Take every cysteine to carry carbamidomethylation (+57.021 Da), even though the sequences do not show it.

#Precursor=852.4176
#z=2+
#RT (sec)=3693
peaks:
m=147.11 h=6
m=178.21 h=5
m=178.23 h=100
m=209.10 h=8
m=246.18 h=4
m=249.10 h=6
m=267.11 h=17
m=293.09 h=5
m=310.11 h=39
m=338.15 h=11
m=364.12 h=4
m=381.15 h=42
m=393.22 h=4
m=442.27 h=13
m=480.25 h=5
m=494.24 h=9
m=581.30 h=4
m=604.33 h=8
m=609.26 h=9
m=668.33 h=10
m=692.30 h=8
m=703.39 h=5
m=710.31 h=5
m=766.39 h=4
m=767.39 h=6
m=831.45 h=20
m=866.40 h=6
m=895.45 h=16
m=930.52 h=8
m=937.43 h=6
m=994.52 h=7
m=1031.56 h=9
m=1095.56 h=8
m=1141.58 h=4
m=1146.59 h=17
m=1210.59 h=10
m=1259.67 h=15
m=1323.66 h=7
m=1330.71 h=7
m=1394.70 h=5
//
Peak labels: y1 at 147.11, HA internal at 209.10, y2 at 246.18, b2 at 310.11, b3 at 381.15, y3 at 393.22, y4 at 480.25, b4 at 494.24, y5 at 581.30, y6-CH4SO at 604.33, b5 at 609.26, y6 at 668.33, b6-H2O at 692.30, y7-CH4SO at 703.39, b6 at 710.31, y15++ at 766.39, y7 at 767.39, y9-CH4SO at 831.45, b8 at 866.40, y9 at 895.45, y10-CH4SO at 930.52, b9 at 937.43, y10 at 994.52, y11-CH4SO at 1031.56, y11 at 1095.56, y12-CH4SO at 1146.59, y12 at 1210.59, y13-CH4SO at 1259.67, y13 at 1323.66, y14-CH4SO at 1330.71, y14 at 1394.70
Best match: [Carbamyl]-EHALDTVGAVSTSM[Oxidation]VK (90%)
Precursor error: +0.6 ppm
Share of listed intensity explained: 66%
Precursor neutral mass: 1702.821 Da

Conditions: Source species: Arabidopsis thaliana. The sample: strain: Col-0; method: IP-MS, 140 min gradient, Orbitrap. Protein digestion was performed with trypsin. The fragments were produced by HCD.